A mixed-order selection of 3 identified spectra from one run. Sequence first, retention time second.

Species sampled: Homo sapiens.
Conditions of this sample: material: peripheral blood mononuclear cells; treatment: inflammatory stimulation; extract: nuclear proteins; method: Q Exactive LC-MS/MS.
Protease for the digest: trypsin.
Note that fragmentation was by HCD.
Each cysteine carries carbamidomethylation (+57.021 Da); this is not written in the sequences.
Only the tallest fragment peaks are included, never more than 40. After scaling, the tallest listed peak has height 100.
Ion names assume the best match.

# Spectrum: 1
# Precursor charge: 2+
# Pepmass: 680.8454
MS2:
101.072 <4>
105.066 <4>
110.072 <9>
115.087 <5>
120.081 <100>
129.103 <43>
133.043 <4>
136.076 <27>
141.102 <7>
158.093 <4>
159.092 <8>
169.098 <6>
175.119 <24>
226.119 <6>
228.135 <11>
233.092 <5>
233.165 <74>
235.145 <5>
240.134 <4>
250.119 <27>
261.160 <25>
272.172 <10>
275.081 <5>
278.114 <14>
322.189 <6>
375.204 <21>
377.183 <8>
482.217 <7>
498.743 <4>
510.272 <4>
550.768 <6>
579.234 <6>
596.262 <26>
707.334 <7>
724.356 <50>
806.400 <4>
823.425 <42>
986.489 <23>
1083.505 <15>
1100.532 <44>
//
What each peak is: {"y(1)": 175.12, "y(2)": 322.19, "y(3)": 482.22, "y(4)": 596.26, "y(5)": 724.36, "y(6)": 823.43, "y(7)": 986.49, "y(8)": 1100.53, "y(8)^2+": 550.77, "b(2)": 261.16, "b(3)": 375.20, "y(1)-17": 158.09, "y(4)-17": 579.23, "y(5)-17": 707.33, "y(6)-17": 806.40, "y(8)-17": 1083.51, "a(2)": 233.17, "internal IN": 228.14, "internal NY-28": 250.12, "internal NC": 275.08, "internal NY": 278.11, "internal NYV": 377.18, "imm F": 120.08, "imm C(cam)": 133.04, "imm Y": 136.08}
Top candidate: FINYVKNCFR (high)
RT (min): 63.7

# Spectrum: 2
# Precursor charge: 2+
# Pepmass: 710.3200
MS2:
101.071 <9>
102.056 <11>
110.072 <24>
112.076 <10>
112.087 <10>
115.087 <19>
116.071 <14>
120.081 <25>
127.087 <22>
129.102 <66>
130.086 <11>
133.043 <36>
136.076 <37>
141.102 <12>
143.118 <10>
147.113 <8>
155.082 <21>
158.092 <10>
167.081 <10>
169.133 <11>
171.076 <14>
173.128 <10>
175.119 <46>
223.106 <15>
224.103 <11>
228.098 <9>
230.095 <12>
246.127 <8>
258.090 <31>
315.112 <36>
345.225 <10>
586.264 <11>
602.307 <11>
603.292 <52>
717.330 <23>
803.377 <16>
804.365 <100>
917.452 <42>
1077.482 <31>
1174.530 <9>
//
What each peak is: {"y(1)": 175.12, "y(3)": 345.23, "y(5)": 602.31, "y(6)": 717.33, "y(7)": 804.37, "y(8)": 917.45, "y(9)": 1077.48, "y(10)": 1174.53, "y(1)-17": 158.09, "b(2)-18": 171.08, "b(3)-18": 228.10, "internal GPC": 315.11, "imm R-17": 112.09, "imm C(cam)": 133.04}
Top candidate: STGPCISN[Deamidated]PCGLR (high)
RT (min): 60.9

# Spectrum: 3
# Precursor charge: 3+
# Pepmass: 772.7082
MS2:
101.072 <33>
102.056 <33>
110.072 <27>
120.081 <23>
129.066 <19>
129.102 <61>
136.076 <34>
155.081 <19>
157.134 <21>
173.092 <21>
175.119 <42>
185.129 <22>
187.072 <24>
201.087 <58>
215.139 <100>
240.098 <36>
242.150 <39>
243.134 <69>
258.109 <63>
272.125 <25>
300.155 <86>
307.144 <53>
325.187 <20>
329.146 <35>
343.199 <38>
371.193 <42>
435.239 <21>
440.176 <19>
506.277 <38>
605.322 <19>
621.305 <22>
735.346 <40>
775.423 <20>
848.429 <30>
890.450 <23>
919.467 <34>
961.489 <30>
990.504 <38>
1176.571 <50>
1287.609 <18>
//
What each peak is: {"y(2)": 307.14, "y(3)": 435.24, "y(4)": 506.28, "y(5)": 621.31, "y(6)": 735.35, "y(7)": 848.43, "y(8)": 919.47, "y(9)": 990.50, "y(11)": 1176.57, "b(2)": 243.13, "b(3)": 300.16, "b(4)": 371.19, "y(1)-18": 129.10, "y(12)-17": 1287.61, "a(2)": 215.14, "a(4)": 343.20, "internal GA": 129.07, "internal AI-28": 157.13, "internal AE-28": 173.09, "internal AI": 185.13, "internal EG": 187.07, "internal AE": 201.09, "internal EQ-18": 240.10, "internal GAI": 242.15, "internal EQ": 258.11, "internal AEA": 272.13, "internal AEQ": 329.15, "imm Q": 101.07, "imm E": 102.06}
Top candidate: LEGAIAEAEQQGEAALNDAKCK (high)
Another precursor seems to contribute: TPGAVNACHLSCSALLQDNIADAVACAKR, charge 4, m/z 771.63; its peaks: y(1) 175.12, y(5) 605.32, y(7) 775.42, y(8) 890.45, y(9) 961.49
RT (min): 113.0